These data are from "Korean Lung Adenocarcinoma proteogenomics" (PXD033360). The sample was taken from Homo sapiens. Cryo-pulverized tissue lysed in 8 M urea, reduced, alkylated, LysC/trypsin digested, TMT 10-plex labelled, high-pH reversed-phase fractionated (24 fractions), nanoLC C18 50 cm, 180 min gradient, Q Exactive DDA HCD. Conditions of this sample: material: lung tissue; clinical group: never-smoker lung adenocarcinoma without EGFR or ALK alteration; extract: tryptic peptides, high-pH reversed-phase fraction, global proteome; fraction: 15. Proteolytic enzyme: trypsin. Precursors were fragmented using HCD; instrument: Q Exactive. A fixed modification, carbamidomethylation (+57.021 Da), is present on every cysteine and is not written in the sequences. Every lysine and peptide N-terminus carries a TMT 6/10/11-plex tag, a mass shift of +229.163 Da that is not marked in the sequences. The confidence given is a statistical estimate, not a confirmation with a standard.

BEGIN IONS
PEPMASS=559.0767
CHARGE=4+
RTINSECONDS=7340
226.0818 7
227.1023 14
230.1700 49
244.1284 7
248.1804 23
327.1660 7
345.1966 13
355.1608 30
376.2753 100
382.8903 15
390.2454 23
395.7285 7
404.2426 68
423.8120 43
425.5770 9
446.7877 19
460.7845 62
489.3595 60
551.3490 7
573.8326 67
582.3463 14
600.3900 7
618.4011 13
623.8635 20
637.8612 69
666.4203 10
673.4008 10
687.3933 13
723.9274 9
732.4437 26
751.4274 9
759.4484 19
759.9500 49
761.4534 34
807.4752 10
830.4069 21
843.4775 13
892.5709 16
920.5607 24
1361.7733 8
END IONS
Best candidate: RNGLHLPEQVQNEIK
Certainty: 99%
Modified residues: only the fixed ones | Molecular formula: C92[13C]8H167N27[15N]2O28 | Error: +1.5 ppm | Intensity explained: 67% | Backbone bonds with an ion: 9 of 14 | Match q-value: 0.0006 | Protein match: Neurolysin, mitochondrial (NLN, Q9BYT8) | Location: 175-189 | Taxon: Homo sapiens | Observed mass: 2232.278 Da | Order taken from the database: R1-H5, P7-E8
Fragment annotation: 227.10 [internal PE], 230.17 [cleaved tag], 355.16 [internal PEQ], 376.28 [y1], 382.89 [b8(3+)], 395.73 [b5-NH3(2+)], 404.24 [b5(2+)], 425.58 [b9(3+)], 460.78 [b6(2+)], 489.36 [y2], 573.83 [b8(2+)], 600.39 [y3-H2O], 618.40 [y3], 637.86 [b9(2+)], 687.39 [b10(2+)], 732.44 [y4], 751.43 [b11(2+)], 807.48 [b5], 843.48 [y5-NH3], 892.57 [a6], 920.56 [b6]